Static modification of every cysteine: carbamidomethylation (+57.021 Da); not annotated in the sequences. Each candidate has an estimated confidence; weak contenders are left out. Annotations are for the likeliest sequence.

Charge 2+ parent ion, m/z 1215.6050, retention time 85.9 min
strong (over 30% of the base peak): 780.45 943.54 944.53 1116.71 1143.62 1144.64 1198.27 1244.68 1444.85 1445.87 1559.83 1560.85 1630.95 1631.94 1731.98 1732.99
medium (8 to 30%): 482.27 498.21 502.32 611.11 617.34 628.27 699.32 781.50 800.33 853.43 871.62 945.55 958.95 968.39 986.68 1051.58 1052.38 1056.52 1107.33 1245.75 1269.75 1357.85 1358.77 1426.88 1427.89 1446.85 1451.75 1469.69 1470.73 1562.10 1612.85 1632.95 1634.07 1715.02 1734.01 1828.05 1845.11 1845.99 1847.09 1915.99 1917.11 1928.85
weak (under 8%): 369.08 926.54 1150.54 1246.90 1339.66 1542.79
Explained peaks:
  369.08 b4-NH3
  498.21 b5-NH3
  502.32 y4
  617.34 y5
  699.32 b7
  780.45 y6
  781.50 y6 13C
  800.33 b8
  853.43 b9-H2O
  871.62 b9
  926.54 y7-NH3
  943.54 y7
  944.53 y7 13C
  968.39 b10-H2O
  1051.58 y19++
  1056.52 y8 or b11-NH3
  1107.33 y20-H2O++
  1143.62 y9
  1144.64 y9 13C
  1244.68 y10
  1245.75 y10 13C
  1339.66 y11-H2O
  1357.85 y11
  1358.77 y11 13C
  1426.88 y12-H2O
  1444.85 y12
  1445.87 y12 13C
  1469.69 b15-H2O
  1542.79 y13-NH3
  1559.83 y13
  1560.85 y13 13C
  1612.85 y14-H2O
  1630.95 y14
  1631.94 y14 13C
  1731.98 y15
  1732.99 y15 13C
  1828.05 y16-NH3
  1845.11 y16
  1845.99 y16 13C
  1915.99 y17
  1917.11 y17 13C
  1928.85 b18
Leading candidate: AQEGEALTADSLTSIYYDLNKK
ID confidence: 0.99
Elemental formula: C106H168N26O39; Theoretical neutral mass: 2429.1962 Da; Cleavages seen: 14 of 21; Taxon: Thermaerobacillus caldiproteolyticus; Observed mass: 2429.195 Da

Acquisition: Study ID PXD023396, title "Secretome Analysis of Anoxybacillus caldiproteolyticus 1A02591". organism=Thermaerobacillus caldiproteolyticus. The sample: strain: 1A02591; material: culture supernatant (secretome); medium: casein medium (0.3% casein, 0.2% yeast extract, artificial seawater, pH 7.5); time: 12 h growth at 55°C; extract: TCA/acetone precipitated proteins, trypsin digest; genome: JAEILW000000000. Enzymatic digestion was performed using trypsin. Fragmentation by CID; spectra measured on LTQ Orbitrap Elite. Fragment masses are of low resolution, good to about 0.5 m/z.